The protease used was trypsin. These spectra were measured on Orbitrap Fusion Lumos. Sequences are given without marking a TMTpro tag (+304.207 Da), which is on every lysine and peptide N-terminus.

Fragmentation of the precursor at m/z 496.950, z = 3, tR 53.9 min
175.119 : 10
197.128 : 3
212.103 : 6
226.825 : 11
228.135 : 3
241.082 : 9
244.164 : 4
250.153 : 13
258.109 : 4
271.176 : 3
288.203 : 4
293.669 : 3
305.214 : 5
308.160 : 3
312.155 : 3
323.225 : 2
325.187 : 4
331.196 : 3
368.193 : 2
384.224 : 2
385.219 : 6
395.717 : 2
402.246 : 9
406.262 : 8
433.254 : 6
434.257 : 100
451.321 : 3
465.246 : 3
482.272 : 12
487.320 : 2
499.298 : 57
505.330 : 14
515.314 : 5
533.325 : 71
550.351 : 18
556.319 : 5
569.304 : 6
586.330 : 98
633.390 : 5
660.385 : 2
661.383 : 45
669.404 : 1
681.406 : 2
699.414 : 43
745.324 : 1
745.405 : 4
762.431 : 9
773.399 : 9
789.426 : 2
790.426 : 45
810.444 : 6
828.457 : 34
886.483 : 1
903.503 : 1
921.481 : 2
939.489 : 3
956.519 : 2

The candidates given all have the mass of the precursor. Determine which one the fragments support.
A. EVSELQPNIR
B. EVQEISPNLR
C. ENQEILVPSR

EVQEISPNLR, labeled B.

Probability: 99%
Peaks accounted for: y1 175.119 | y2 288.203 | y3 402.246 | y4 499.298 | y4^2 250.153 | y5 586.330 | y5^2 293.669 | y6 699.414 | y7 828.457 | y8 956.519 | b1 434.257 | b2 533.325 | b3 661.383 | b4 790.426 | b5 903.503 | y2-NH3 271.176 | y3-NH3 385.219 | y4-NH3 482.272 | y5-NH3 569.304 | y6-H2O 681.406 | y7-H2O 810.444 | y8-NH3 939.489 | b2-H2O 515.314 | b4-NH3 773.399 | b5-NH3 886.483 | a1 406.262 | a2 505.330 | a3 633.390 | a4 762.431 | int. PN 212.103 | int. VQ 228.135 | int. QE 258.109 | int. PNL 325.187 | tag ion 305.214